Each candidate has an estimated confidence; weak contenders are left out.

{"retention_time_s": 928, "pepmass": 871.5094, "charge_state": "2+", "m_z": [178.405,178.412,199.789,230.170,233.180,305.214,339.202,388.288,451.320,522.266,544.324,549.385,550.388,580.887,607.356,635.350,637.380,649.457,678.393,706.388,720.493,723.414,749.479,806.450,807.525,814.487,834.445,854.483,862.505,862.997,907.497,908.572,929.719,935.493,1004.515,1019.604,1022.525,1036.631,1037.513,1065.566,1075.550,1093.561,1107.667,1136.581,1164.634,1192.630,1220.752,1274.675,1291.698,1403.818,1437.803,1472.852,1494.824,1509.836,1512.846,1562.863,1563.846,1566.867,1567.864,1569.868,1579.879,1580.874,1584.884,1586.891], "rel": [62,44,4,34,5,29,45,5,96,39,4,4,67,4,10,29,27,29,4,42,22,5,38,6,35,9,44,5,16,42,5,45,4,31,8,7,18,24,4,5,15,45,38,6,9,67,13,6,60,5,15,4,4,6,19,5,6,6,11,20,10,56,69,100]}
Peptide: [TMTpro]-NCIAQTSAVVK[TMTpro]
P(correct): 0.99
Elemental formula: C63[13C]14H134N16[15N]4O22S | Calculated monoisotopic mass: 1741.0053 Da | Share of listed intensity explained: 58% | Backbone bonds with an ion: 9 of 10 | Source protein: Protein MIX23 (MIX23, Q4VC31) | Protein positions: 73-83 | Taxon: Homo sapiens
What each peak is:
m/z 451.320: y1
m/z 550.388: y2
m/z 649.457: y3
m/z 720.493: y4
m/z 807.525: y5
m/z 908.572: y6
m/z 1036.631: y7
m/z 1107.667: y8
m/z 1220.752: y9
m/z 522.266: b2
m/z 635.350: b3
m/z 706.388: b4
m/z 834.445: b5
m/z 935.493: b6
m/z 1022.525: b7
m/z 1093.561: b8
m/z 1192.630: b9
m/z 1291.698: b10
m/z 1019.604: y7-NH3
m/z 1004.515: b7-H2O
m/z 1075.550: b8-H2O
m/z 1274.675: b10-NH3
m/z 607.356: a3
m/z 678.393: a4
m/z 806.450: a5
m/z 907.497: a6
m/z 1065.566: a8
m/z 1164.634: a9
m/z 862.505: parent-H2O^2
m/z 862.997: parent-NH3^2
m/z 305.214: cleaved tag

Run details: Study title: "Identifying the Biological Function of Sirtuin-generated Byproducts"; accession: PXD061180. The specimen is from Homo sapiens. Experimental condition: strain: HCT116; material: cell lysate; extract: soluble fraction after 48-58 °C heat gradient; multiplexed treatments: water control, O-acetyl-ADP-ribose, ADP-ribose, nicotinamide, NAD, AMP (1 mM each). The peptides result from digestion with trypsin. The spectra come from Orbitrap Fusion Lumos, and fragmentation was by HCD.